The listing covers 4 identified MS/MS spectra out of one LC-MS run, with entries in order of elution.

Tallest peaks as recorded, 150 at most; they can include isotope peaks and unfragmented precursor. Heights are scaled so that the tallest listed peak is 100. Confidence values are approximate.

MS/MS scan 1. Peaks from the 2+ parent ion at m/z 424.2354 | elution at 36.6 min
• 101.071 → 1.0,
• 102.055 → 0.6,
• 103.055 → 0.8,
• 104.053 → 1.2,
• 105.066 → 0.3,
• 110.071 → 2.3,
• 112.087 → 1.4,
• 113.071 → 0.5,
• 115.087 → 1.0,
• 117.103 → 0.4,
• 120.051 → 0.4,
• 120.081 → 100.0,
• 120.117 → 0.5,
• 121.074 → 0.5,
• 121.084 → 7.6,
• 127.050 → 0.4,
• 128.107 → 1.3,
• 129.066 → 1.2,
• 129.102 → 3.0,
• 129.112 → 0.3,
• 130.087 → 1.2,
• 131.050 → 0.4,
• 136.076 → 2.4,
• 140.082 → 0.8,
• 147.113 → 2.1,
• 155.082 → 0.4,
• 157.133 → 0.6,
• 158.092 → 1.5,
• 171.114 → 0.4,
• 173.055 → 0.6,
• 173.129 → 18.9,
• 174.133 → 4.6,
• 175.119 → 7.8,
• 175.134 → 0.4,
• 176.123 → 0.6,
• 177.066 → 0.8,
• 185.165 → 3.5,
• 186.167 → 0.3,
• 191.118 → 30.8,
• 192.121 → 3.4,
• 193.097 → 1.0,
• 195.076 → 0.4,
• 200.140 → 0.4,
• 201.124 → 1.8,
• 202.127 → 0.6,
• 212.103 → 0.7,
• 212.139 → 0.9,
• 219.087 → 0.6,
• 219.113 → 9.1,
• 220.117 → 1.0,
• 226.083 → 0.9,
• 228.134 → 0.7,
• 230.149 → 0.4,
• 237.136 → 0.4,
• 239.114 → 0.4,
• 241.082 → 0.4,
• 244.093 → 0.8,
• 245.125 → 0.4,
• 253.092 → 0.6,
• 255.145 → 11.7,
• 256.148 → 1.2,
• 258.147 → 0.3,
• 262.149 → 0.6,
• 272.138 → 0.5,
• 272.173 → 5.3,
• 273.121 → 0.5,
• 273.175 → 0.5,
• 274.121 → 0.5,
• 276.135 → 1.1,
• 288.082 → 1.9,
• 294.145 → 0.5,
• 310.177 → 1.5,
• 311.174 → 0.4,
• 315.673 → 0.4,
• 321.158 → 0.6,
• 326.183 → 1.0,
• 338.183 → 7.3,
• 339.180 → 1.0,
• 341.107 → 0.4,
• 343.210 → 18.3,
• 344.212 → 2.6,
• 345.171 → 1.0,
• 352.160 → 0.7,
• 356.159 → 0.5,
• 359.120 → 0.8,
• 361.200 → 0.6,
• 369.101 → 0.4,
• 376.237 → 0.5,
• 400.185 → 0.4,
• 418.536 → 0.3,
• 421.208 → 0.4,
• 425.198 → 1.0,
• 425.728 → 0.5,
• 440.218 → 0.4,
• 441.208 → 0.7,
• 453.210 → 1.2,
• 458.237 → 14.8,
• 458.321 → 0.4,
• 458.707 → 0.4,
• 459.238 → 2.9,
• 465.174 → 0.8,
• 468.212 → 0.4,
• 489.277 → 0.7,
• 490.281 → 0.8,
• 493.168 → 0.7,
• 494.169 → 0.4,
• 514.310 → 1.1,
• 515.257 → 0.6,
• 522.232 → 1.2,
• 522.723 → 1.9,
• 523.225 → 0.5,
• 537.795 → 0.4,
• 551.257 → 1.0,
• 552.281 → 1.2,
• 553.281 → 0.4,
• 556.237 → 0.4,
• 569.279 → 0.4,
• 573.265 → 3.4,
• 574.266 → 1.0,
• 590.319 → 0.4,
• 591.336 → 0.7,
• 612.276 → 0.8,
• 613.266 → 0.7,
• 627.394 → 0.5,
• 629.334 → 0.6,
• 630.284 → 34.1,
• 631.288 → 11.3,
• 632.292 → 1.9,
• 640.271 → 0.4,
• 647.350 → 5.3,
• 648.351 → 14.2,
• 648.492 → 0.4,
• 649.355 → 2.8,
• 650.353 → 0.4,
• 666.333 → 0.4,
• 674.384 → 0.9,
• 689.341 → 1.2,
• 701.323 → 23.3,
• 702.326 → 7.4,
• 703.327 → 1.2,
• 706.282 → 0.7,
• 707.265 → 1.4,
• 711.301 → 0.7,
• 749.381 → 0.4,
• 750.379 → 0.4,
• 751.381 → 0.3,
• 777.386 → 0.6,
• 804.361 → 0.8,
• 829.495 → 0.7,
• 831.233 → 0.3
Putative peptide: SIGTNLSR, 85%; alternatively none of these, 15%
Fragment ions: 173.13 (a2) | 175.12 (y1) | 647.35 (y6) | 174.13 (a2 13C) | 201.12 (b2) | 158.09 (y1-NH3) | 112.09 (immonium R-NH3) | 489.28 (y4) | 262.15 (y2) | 629.33 (y6-H2O) | 176.12 (y1 13C) | 202.13 (b2 13C) | 590.32 (y5) | 230.15 (a3) | 245.13 (y2-NH3) | 175.13 (a2 13C2) | 258.15 (b3) | 129.11 (immonium R)
Apparently also in the isolation window: LVQEDHVDYR (3+), giving 338.18 (y2) | 453.21 (y3) | 552.28 (y4) | 689.34 (y5) | 804.36 (y6)

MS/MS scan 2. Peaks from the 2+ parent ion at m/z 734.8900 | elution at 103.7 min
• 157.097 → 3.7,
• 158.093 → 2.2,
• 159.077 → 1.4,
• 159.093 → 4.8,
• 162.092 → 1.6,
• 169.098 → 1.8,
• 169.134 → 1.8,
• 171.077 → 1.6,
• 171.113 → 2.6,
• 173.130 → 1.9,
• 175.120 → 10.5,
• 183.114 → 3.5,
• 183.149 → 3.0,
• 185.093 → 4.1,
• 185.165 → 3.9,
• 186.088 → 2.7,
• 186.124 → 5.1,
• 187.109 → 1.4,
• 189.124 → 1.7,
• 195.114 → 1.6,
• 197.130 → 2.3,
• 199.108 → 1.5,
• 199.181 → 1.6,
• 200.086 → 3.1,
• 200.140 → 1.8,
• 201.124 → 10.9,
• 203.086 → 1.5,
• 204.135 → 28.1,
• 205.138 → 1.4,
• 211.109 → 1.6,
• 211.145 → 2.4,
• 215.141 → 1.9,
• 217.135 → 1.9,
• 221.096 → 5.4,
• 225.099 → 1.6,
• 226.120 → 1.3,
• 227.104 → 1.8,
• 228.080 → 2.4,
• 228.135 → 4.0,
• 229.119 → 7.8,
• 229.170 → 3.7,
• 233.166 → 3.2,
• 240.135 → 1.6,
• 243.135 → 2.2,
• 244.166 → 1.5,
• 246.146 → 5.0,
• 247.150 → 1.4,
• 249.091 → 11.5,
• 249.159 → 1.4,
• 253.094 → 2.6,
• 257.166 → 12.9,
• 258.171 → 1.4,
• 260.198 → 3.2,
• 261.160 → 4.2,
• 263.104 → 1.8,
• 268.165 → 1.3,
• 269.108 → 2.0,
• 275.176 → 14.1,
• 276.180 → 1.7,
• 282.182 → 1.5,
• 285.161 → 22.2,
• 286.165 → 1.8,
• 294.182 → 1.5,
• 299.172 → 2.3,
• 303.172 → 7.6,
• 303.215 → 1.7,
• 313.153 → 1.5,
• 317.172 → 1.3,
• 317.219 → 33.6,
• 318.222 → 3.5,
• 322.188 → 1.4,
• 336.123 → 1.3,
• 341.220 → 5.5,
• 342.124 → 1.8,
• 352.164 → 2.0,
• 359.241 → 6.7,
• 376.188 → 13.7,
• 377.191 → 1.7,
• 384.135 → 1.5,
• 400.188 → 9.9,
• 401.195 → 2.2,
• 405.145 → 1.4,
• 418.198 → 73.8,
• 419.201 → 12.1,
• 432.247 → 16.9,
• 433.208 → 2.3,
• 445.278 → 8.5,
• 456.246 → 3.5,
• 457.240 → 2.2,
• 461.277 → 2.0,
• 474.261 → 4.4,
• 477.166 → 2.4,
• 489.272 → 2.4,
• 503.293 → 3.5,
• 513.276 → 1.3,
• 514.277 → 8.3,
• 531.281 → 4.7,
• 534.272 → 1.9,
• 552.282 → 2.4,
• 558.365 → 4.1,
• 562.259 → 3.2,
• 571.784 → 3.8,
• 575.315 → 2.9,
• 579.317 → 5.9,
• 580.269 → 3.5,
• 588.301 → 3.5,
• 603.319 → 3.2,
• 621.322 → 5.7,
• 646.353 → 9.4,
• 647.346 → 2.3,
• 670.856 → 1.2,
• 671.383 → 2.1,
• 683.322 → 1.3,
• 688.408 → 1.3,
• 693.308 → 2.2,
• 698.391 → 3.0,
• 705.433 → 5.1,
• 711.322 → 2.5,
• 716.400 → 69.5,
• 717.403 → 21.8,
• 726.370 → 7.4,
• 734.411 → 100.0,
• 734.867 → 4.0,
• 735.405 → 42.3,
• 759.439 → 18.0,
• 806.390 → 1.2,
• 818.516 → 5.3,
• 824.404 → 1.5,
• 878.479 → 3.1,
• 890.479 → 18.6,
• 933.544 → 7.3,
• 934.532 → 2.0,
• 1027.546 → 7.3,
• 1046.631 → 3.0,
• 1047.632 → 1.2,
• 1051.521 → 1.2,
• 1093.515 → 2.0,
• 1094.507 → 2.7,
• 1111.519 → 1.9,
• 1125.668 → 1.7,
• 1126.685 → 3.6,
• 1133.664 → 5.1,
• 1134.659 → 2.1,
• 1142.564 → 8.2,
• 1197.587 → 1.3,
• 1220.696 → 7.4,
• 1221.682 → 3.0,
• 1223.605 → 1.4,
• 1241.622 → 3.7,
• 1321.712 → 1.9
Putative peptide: M(+15.99)TSSLDLFIGQIK, 90%
Fragment ions: 249.09 (b2) | 445.28 (y4) | 1220.70 (y11) | 933.54 (y8) | 221.10 (a2) | 818.52 (y7) | 705.43 (y6) | 1133.66 (y10) | 558.37 (y5) | 185.09 (b2-CH4SO) | 260.20 (y2) | 1046.63 (y9) | 1134.66 (y10 13C) | 405.15 (b4-H2O) | 336.12 (b3) | 688.41 (y6-NH3) | 1047.63 (y9 13C)

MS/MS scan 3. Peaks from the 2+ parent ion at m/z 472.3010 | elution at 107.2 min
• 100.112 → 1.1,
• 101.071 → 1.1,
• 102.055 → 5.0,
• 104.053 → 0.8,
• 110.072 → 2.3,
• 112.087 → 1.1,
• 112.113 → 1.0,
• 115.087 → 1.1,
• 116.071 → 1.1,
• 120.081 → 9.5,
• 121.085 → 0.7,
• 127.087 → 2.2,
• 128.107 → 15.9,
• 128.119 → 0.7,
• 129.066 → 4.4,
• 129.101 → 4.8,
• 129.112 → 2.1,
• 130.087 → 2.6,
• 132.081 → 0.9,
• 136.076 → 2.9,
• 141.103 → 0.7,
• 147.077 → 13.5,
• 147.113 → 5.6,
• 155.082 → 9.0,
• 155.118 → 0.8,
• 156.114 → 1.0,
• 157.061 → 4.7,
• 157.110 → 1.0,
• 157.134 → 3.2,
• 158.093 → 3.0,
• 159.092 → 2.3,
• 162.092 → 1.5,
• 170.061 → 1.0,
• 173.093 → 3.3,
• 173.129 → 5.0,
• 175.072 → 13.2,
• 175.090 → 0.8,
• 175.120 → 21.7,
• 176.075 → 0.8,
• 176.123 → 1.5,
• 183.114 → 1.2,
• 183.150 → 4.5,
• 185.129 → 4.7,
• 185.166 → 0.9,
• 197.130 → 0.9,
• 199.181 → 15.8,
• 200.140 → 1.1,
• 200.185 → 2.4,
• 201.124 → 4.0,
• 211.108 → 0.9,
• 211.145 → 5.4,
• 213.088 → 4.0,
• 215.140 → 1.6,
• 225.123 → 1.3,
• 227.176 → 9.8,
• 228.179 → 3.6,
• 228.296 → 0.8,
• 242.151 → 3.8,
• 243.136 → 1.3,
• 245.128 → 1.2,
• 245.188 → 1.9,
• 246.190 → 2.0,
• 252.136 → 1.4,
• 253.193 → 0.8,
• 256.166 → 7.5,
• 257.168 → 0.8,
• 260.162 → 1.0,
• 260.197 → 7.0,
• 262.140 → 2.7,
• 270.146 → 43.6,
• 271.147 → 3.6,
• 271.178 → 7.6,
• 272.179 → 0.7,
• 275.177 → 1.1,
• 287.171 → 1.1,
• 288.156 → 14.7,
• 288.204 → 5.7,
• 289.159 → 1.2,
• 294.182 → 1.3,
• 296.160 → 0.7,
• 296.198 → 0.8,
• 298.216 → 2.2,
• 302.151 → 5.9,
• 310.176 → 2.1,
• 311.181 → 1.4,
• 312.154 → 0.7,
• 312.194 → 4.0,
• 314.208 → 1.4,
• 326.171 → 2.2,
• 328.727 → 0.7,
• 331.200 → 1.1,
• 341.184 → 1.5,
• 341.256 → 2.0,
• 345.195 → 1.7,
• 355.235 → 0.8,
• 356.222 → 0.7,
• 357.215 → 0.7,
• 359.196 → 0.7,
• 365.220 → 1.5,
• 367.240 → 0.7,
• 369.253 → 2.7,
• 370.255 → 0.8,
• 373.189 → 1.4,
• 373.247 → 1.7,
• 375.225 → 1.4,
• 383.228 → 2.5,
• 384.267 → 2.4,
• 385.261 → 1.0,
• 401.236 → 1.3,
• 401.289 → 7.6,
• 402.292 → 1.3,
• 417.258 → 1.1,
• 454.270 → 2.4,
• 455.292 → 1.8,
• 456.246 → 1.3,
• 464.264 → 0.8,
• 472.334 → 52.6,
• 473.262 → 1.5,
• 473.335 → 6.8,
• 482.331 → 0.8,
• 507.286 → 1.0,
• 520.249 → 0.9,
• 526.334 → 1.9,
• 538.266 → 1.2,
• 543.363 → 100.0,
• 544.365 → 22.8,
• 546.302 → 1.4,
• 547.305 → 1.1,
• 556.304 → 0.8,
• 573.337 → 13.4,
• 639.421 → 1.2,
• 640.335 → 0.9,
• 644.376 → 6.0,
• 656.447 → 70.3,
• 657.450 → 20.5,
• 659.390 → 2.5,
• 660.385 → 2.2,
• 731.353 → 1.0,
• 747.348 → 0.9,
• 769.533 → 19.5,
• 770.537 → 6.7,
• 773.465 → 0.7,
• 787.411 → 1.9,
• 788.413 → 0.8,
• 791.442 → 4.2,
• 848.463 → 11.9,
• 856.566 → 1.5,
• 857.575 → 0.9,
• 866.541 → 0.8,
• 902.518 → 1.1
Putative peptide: SSLLAALLR, 99%
Fragment ions: 543.36 (y5) | 656.45 (y6) | 270.15 (b3-H2O) | 544.37 (y5 13C) | 175.12 (y1) | 657.45 (y6 13C) | 769.53 (y7) | 199.18 (internal-LL-CO) | 288.16 (b3) | 147.08 (a2) | 175.07 (b2) | 227.18 (internal-LL) | 271.18 (y2-NH3) | 401.29 (y3) | 256.17 (internal-LAA) | 770.54 (y7 13C) | 288.20 (y2) | 173.13 (internal-SL-CO) | 157.06 (b2-H2O) | 185.13 (internal-LA) | 201.12 (internal-SL) | 271.15 (b3-H2O 13C) | 228.18 (internal-LL 13C) | 157.13 (internal-LA-CO) | 158.09 (y1-NH3) | 369.25 (internal-LLAA) | 383.23 (b4-H2O) | 454.27 (b5-H2O) | 200.19 (internal-LL-CO 13C) | 298.22 (internal-LLA) | 526.33 (y5-NH3) | 373.25 (a4) | 176.12 (y1 13C) | 856.57 (y8) | 314.21 (internal-SLL) | 401.24 (b4) | 402.29 (y3 13C) | 289.16 (b3 13C) | 639.42 (y6-NH3) | 183.11 (internal-SL-H2O) | 112.09 (immonium R-NH3) | 157.11 (y1-H2O) | 260.16 (a3) | 857.58 (y8 13C) | 257.17 (internal-LAA 13C) | 176.08 (b2 13C) | 370.26 (internal-LLAA 13C) | 296.20 (internal-SLL-H2O) | 272.18 (y2-NH3 13C) | 328.73 (y6++)

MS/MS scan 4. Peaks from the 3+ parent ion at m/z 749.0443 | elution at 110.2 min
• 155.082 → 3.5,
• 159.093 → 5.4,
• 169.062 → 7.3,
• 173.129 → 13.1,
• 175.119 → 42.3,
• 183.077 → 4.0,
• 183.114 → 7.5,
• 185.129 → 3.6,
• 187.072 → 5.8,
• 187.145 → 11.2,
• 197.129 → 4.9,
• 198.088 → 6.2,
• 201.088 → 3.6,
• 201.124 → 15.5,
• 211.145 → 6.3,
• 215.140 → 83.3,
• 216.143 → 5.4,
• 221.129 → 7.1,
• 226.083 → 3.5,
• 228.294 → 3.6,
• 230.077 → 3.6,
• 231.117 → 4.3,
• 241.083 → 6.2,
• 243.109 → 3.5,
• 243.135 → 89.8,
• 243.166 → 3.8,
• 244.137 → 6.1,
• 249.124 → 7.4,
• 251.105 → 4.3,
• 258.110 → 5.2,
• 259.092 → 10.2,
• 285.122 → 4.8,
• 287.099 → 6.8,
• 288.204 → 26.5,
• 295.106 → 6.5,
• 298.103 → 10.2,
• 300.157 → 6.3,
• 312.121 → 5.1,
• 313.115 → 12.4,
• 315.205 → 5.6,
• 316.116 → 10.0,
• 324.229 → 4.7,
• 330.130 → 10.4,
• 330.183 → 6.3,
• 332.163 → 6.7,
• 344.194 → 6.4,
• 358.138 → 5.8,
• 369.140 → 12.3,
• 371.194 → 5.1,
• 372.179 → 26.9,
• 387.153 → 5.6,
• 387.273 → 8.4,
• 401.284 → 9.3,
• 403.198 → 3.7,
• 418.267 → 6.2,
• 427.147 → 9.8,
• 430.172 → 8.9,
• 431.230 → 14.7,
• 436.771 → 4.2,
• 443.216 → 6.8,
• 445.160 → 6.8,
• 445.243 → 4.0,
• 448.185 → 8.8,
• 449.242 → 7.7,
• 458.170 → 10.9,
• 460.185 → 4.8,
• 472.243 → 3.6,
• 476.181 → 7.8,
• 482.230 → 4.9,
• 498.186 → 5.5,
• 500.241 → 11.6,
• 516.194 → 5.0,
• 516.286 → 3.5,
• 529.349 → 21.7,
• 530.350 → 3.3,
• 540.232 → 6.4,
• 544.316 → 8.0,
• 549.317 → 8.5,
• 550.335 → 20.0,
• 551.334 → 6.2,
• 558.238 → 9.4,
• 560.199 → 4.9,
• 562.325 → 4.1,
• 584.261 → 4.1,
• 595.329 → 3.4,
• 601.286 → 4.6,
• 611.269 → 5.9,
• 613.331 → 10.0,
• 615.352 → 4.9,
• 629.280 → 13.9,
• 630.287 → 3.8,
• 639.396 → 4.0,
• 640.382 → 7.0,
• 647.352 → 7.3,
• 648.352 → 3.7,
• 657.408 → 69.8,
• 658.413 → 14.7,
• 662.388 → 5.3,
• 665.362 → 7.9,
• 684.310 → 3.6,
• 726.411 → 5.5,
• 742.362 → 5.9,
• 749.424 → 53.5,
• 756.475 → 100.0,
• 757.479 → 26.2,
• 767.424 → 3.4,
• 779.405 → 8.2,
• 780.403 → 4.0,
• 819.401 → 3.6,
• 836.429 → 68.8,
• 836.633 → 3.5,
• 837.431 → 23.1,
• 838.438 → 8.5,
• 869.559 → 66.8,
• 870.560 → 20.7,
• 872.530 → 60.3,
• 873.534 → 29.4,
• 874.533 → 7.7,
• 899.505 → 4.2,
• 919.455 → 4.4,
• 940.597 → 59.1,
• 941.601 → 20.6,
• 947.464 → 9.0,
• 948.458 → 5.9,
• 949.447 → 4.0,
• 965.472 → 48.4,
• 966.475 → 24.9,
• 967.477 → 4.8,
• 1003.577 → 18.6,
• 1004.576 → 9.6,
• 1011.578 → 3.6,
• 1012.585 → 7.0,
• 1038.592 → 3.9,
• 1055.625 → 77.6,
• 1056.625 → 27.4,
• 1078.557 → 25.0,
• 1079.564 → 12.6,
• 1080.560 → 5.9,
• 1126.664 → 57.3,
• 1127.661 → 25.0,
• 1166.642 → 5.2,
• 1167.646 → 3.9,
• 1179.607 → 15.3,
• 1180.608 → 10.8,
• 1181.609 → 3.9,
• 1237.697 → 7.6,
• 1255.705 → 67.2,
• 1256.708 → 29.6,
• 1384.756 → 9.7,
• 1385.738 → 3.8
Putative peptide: VTFTIAGNDFTLEGNDYVLR, 99%
Fragment ions: 836.43 (y7) | 965.47 (y8) | 175.12 (y1) | 288.20 (y2) | 1078.56 (y9) | 966.48 (y8 13C) | 837.43 (y7 13C) | 550.34 (y4) | 201.12 (b2) | 1179.61 (y10) | 431.23 (b4-H2O) | 173.13 (a2) | 1079.56 (y9 13C) | 1180.61 (y10 13C) | 947.46 (y8-H2O) | 838.44 (y7 13C2) | 387.27 (y3) | 779.41 (y6) | 544.32 (b5-H2O) | 665.36 (y5) | 449.24 (b4) | 183.11 (b2-H2O) | 647.35 (y5-H2O) | 287.10 (internal-GND) | 300.16 (internal-LEG) | 330.18 (b3-H2O) | 551.33 (y4 13C) | 1080.56 (y9 13C2) | 358.14 (internal-AGND) | 615.35 (b6-H2O) | 967.48 (y8 13C2) | 919.46 (b9) | 562.33 (b5) | 780.40 (y6 13C) | 1181.61 (y10 13C2) | 648.35 (y5-H2O 13C) | 819.40 (y7-NH3) | 243.11 (internal-AGN)

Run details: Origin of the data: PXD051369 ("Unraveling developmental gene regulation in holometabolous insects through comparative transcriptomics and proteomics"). Sample from Bombyx mori. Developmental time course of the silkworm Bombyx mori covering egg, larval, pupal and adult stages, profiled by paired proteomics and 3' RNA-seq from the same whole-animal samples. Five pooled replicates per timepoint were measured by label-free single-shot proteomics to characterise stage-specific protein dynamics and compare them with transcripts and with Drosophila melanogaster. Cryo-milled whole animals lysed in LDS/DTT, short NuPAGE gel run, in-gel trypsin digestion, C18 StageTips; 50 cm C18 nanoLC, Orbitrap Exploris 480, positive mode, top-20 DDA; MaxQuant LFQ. Sample details: material: whole animal; time: pupa, day 3 post-pupation; stage: pupa. Protein digestion was performed with trypsin. Tandem mass spectra were obtained on Orbitrap Exploris 480 by means of HCD fragmentation.